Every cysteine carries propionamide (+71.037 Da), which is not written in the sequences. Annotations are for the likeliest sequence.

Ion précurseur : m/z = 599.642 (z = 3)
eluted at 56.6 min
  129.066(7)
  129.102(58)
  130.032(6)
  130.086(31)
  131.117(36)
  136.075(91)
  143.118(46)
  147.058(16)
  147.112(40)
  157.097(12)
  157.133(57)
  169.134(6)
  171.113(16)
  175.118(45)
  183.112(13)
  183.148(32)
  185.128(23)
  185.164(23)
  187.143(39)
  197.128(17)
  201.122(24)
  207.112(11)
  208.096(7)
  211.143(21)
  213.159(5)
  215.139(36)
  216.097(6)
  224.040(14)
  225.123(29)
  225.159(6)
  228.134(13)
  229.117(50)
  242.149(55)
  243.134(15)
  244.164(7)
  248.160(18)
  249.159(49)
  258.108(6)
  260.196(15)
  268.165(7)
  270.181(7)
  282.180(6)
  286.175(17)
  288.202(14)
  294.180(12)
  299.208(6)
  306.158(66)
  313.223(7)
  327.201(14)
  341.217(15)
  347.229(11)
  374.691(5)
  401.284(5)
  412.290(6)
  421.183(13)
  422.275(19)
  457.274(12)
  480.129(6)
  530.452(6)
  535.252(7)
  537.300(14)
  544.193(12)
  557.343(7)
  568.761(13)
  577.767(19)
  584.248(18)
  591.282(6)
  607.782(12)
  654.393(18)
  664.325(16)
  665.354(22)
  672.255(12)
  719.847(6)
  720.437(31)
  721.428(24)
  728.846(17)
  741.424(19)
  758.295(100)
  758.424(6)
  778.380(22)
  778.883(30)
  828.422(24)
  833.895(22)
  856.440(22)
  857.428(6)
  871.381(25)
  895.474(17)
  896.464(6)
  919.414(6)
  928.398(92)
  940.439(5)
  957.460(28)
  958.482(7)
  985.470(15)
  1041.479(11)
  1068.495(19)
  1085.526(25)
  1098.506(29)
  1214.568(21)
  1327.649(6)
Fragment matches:
| m/z | ion |
|---|---|
| 147.112 | y1 |
| 294.180 | y2 |
| 422.275 | y3 |
| 537.300 | y4 |
| 665.354 | y5 |
| 828.422 | y6 |
| 957.460 | y7 |
| 1085.526 | y8 |
| 1214.568 | y9 |
| 607.782 | y9++ |
| 1327.649 | y10 |
| 664.325 | y10++ |
| 728.846 | y11++ |
| 778.380 | y12++ |
| 242.149 | b2 |
| 341.217 | b3 |
| 129.102 | y1-H2O |
| 130.086 | y1-NH3 |
| 940.439 | y7-NH3 |
| 1068.495 | y8-NH3 |
| 719.847 | y11-H2O++ |
| 833.895 | y13-NH3++ |
| 225.123 | b2-NH3 |
| 313.223 | a3 |
| 535.252 | internal YQDK |
| 136.075 | immonium Y |
| 778.883 | y12++ isotope |
Suggested sequence: LQVELEQEYQDKFK
Confidence: 0.99
Lower-ranked matches: nothing close
Modifications: none | Elemental formula: C81H125N19O27 | Monoisotopic mass: 1795.8992 Da | Explained intensity: 32% | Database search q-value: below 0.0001 | Source protein: 1-phosphatidylinositol 4,5-bisphosphate phosphodiesterase beta-1 (PLCB1, Q9NQ66) | Position in protein: 1142-1155 | Taxon: Homo sapiens | Residues whose order the peaks leave open: L1-Q2

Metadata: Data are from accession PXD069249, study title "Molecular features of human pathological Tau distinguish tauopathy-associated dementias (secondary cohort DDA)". The sample was prepared from Homo sapiens. Pathological Tau was isolated from post-mortem brain tissue of people with different tauopathies to find disease-specific molecular features. This subset compares progressive supranuclear palsy, corticobasal degeneration and Pick's disease in one brain region (Brodmann area 39). The sample: material: brain tissue, Brodmann area 39; extract: sarkosyl-insoluble fraction; clinical group: Pick's disease. Proteolysis: trypsin. Measured on Q Exactive HF (HCD).